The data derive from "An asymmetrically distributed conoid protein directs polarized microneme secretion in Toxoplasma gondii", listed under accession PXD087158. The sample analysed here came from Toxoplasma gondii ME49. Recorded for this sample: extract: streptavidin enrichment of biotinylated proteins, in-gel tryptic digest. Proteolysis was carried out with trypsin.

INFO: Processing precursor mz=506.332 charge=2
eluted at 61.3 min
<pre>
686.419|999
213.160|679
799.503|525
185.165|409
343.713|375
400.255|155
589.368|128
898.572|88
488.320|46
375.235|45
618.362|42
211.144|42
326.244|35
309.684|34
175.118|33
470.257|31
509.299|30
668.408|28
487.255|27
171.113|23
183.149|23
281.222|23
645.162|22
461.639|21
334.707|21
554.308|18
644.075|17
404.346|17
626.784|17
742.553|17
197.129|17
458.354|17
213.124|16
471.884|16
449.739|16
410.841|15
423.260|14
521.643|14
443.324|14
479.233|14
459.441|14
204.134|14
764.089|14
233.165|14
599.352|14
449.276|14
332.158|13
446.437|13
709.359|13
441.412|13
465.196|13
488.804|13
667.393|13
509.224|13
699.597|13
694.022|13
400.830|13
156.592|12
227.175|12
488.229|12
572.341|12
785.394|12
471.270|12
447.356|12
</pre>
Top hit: IVLPTLLSR
ID confidence: 99%
Other contenders: nothing close
PTMs: none
Molecular formula: C47H86N12O12
Theoretical neutral mass: 1010.6488 Da
Intensity explained: 82%
Backbone bonds with an ion: 7 of 8
Source protein: RSC6/BAF60A-like with A SWIB domain, related protein (TGME49_248120, S8G9L3)
Protein positions: 143-151
Species: Toxoplasma gondii
Precursor neutral mass: 1010.649 Da
Order not fixed by the main ion series: L7-S8
Ion assignments:
175.12,y1
183.15,internal-LP-CO
185.17,a2
211.14,internal-LP
213.16,b2
227.18,internal-LL
326.24,b3
334.71,y6-H2O++
343.71,y6++
375.24,y3
400.26,y7++
488.32,y4
572.34,y5-NH3
589.37,y5
668.41,y6-H2O
686.42,y6
799.50,y7
898.57,y8